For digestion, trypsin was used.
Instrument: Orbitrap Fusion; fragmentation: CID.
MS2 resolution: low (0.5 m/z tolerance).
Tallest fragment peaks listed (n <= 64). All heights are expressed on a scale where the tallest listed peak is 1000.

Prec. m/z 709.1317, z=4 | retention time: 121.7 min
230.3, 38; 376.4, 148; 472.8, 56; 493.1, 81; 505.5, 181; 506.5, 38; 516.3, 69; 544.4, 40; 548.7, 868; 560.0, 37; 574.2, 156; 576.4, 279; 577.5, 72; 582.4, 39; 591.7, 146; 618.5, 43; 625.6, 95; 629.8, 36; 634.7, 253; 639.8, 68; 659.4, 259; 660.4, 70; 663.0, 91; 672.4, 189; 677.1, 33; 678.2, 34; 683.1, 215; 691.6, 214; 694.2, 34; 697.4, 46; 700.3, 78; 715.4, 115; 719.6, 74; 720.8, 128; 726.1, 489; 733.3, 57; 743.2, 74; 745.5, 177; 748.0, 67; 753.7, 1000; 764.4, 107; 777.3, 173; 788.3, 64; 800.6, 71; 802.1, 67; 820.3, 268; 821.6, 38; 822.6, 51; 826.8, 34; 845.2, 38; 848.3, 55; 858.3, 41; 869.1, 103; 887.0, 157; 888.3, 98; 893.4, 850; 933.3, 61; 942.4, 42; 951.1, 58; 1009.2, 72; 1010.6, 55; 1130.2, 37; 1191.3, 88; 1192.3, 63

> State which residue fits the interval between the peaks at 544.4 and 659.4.
Gap: 115.0 | Match: aspartate (D) | Residue mass: 115.0

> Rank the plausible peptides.
  (tmt)-ANEDELK(tmt)RLDEELEDAEK(tmt) (confidence 0.99)

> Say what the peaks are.
- 753.7: b(15)+++
- 548.7: b(10)+++
- 726.1: y(14)+++
- 576.4: y(3)
- 820.3: y(5) or b(17)+++
- 659.4: b(4)
- 634.7: b(12)+++
- 683.1: y(13)+++
- 691.6: y(4)
- 672.4: b(13)+++
- 505.5: y(2)
- 777.3: b(16)+++
- 376.4: y(1)
- 591.7: b(11)+++
- 715.4: b(14)+++
- 764.4: y(15)+++ or b(9)++
- 577.5: y(3) isotope
- 660.4: b(4) isotope
- 516.3: a(3)
- 951.1: b(12)++
- 544.4: b(3)
- 506.5: y(2) isotope

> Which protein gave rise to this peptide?
26S proteasome non-ATPase regulatory subunit 6 (PSMD6, Q15008), residues 76 to 93.

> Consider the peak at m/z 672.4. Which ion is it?
mz=672.4; ion=b(13)+++; description=the first 13 residues (ANEDELKRLDEEL), charge 3+

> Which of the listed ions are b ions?
b3, b4, b10, b11, b12, b13, b14, b15 and b16.